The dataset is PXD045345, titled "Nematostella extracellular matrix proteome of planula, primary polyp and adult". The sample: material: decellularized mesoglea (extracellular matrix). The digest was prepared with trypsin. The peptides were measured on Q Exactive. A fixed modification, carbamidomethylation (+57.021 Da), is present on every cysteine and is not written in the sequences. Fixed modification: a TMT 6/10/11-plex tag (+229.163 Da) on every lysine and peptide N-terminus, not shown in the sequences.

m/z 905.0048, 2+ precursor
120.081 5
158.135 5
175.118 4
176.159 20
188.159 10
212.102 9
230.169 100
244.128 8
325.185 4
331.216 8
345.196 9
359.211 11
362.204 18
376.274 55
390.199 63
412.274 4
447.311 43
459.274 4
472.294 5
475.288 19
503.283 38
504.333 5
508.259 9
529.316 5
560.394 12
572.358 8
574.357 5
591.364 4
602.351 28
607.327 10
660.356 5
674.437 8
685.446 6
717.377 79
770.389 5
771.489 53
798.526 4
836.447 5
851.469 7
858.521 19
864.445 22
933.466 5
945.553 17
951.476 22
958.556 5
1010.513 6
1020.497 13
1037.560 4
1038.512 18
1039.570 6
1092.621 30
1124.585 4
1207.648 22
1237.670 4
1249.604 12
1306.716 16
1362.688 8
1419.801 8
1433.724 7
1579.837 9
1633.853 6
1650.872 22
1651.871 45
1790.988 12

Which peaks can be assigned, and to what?
mz,ion
376.274,y1 +K
447.311,y2 +A
560.394,y3 +I
674.437,y4 +N
771.489,y5 +P
858.521,y6 +S
945.553,y7 +S
1092.621,y8 +F
1207.648,y9 +D
1306.716,y10 +V
1419.801,y11 +I
390.199,b1 +C
503.283,b2 +I
602.351,b3 +V
717.377,b4 +D
864.445,b5 +F
951.476,b6 +S
1038.512,b7 +S
1249.604,b9 +PN
1362.688,b10 +I
1433.724,b11 +A
933.466,b6-H2O
1020.497,b7-H2O
362.204,a1
475.288,a2
574.357,a3
836.447,a5
1010.513,a7
212.102,int. PN
325.185,int. PNI
120.081,imm(F)
230.169,cleaved tag

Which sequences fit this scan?
#1 CIVDFSSPNIAK	near certain, 99%

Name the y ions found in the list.
y1, y2, y3, y4, y5, y6, y7, y8, y9, y10 and y11.